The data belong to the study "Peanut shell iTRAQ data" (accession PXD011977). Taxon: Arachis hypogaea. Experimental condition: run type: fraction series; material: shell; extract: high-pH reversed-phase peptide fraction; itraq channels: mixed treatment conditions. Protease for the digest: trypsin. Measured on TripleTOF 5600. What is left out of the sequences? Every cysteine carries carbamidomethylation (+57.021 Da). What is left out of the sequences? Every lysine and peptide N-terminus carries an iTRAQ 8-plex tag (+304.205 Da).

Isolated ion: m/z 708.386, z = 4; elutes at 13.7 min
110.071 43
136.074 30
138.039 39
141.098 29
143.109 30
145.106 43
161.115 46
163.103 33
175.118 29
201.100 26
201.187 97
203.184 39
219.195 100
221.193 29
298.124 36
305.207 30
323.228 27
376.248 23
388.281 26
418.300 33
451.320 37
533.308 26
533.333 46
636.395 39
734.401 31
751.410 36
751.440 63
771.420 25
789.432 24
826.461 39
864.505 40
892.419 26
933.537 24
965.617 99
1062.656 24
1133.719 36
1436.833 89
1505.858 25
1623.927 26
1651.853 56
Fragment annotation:
- 418.30: b1
- 533.33: b2
- 636.40: y3
- 734.40: y4-NH3
- 826.46: b10^2+
- 864.51: y5
- 933.54: y6-H2O
- 965.62: b3
- 1062.66: b4
- 1133.72: b5
- 1436.83: b8
- 1505.86: b9-H2O
First choice: LDKPASTDSQPMSIDNKA
Match confidence: very strong, 99%
Modified residues: only the fixed ones
Monoisotopic mass: 2829.5310 Da
Cleavages seen: 9 of 17
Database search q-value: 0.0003
Protein match: peptidylprolyl isomerase (DS421_19g645320, A0A6B9V5B3)
Position in protein: 558-575
Taxon: Arachis hypogaea
Precursor neutral mass: 2829.515 Da
Order not shown by the fragments: S6-D8, S9-Q10, P11-S13, I14-D15, N16-A18